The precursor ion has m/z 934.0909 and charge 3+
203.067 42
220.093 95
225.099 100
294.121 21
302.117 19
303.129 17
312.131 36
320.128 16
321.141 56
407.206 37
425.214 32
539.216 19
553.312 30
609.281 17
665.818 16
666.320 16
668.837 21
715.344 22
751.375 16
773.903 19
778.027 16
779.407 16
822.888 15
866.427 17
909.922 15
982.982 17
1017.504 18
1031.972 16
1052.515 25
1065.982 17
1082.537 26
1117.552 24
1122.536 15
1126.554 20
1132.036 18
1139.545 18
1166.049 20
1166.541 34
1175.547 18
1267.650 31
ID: SHSIKPESWSKS(ph)PISSDQSLSMTSN (98%)
Molecular formula: C114H183N32O46PS
Theoretical neutral mass: 2799.2423 Da
Precursor error: +3.1 ppm
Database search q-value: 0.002
Protein match: Mediator of RNA polymerase II transcription subunit 1 (MED1, Q15648)
Residues: 1525-1549
Protein's organism: Homo sapiens
Neutral mass: 2799.251 Da
What each peak is: y2 220.093 | y3 321.141 | y5 539.216 | b2 225.099 | b3 312.131 | b4 425.214 | b5 553.312 | b7 779.407 | b8 866.427 | b9 1052.515 | b10 1139.545 | b11 1267.650 | b14^2 822.888 | b16^2 909.922 | y2-17 203.067 | y3-18 303.129 | b3-18 294.121 | b4-18 407.206 | b10-17 1122.536 | b12-98^2 668.837 | b14-98^2 773.903 | b19-18^2 1065.982 | b20-98^2 1082.537 | b21-18^2 1166.049 | b21-17^2 1166.541 | internal-SMT-18 302.117 | internal-SMT 320.128 | internal-PESWSK 715.344

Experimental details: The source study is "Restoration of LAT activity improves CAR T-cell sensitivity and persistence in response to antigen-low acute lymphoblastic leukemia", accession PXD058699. Sample from Homo sapiens. Enzyme used for proteolysis: trypsin. Data were collected with HCD fragmentation on Q Exactive HF-X.